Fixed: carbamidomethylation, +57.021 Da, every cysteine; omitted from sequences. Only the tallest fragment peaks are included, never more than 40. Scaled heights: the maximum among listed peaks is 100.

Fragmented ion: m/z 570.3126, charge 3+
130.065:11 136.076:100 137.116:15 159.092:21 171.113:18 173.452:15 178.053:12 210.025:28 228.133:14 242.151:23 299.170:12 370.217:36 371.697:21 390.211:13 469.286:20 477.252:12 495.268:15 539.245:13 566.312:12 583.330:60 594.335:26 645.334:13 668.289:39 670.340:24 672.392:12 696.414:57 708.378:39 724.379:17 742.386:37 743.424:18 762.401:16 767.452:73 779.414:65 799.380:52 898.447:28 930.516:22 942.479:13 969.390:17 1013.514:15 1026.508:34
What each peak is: 370.217 (y3 +SQK[Label:13C(6)15N(2)]), 469.286 (y4 +V), 583.330 (y5 +N), 696.414 (y6 +I), 767.452 (y7 +A), 930.516 (y8 +Y), 495.268 (b5), 594.335 (b6 +V), 708.378 (b7 +N), 779.414 (b8 +A), 390.211 (b8++), 942.479 (b9 +Y), 1013.514 (b10 +A), 137.116 (y1-H2O), 477.252 (b5-H2O), 228.133 (int. IN), 299.170 (int. AIN), 136.076 (Y immonium)
Match: K[Label:13C(6)15N(2)]VDGSVNAYAINVSQK[Label:13C(6)15N(2)], 0.99
Calculated monoisotopic mass: 1707.9126 Da
Precursor mass error: +1.9 ppm
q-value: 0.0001
From protein: U4/U6.U5 small nuclear ribonucleoprotein 27 kDa protein (SNRNP27, Q8WVK2)
Neutral mass: 1707.916 Da

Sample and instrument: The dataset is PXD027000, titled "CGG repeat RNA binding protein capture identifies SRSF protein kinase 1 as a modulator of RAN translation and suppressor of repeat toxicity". Sampled organism(s): Homo sapiens. Experimental condition: strain: HEK293T; material: cells; extract: FLAG pull-down of PP7-tagged RNA. Peptides were produced with trypsin as the protease. The peptide ions were fragmented by HCD; the mass spectrometer was Orbitrap Fusion.